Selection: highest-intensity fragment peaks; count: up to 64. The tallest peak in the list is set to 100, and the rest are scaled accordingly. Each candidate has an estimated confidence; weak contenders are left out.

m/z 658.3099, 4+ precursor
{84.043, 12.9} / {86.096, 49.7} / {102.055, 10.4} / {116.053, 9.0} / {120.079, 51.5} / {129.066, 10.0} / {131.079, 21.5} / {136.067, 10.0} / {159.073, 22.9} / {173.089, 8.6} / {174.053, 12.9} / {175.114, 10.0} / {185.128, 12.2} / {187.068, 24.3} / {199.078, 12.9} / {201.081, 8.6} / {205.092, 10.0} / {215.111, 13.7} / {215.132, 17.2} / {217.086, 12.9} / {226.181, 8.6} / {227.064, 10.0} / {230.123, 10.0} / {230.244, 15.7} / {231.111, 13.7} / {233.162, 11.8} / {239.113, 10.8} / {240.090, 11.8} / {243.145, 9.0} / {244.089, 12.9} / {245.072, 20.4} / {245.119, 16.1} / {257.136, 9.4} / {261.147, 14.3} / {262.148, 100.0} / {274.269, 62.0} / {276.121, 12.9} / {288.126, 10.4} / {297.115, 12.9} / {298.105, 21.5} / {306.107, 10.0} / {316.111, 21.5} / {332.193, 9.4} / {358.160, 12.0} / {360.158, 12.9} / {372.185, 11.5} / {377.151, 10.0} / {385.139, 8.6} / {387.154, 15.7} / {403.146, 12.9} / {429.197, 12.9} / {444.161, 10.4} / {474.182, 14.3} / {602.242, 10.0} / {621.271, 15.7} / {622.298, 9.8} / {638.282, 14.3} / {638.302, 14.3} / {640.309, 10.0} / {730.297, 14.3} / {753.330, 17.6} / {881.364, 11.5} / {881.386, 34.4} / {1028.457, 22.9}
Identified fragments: y2 (262.148); y5 (638.282); y6 (753.330); y8 (881.364); y9 (1028.457); b4 (403.146); b5 (474.182); b6 (602.242); b7 (730.297); y3-17 (360.158); y5-17 (621.271); b4-18 (385.139); a2 (131.079); int. AED-18 (298.105); int. AED (316.111); int. FLA (332.193); int. DEL (358.160); int. IADE (429.197); Imm-L/I (86.096); Imm-E (102.055); Imm-F (120.079)
Leading candidate: SAEDAQQFLAIADELFGADW[Trp->Kynurenin]ADSR
How sure: 40%
Competing matches: anything else (60%)

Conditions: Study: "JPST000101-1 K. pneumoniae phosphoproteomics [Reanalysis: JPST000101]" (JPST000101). Species: Klebsiella pneumoniae. Sample conditions: extract: phosphopeptide enrichment. The peptides result from digestion with trypsin. Run on TripleTOF 5600.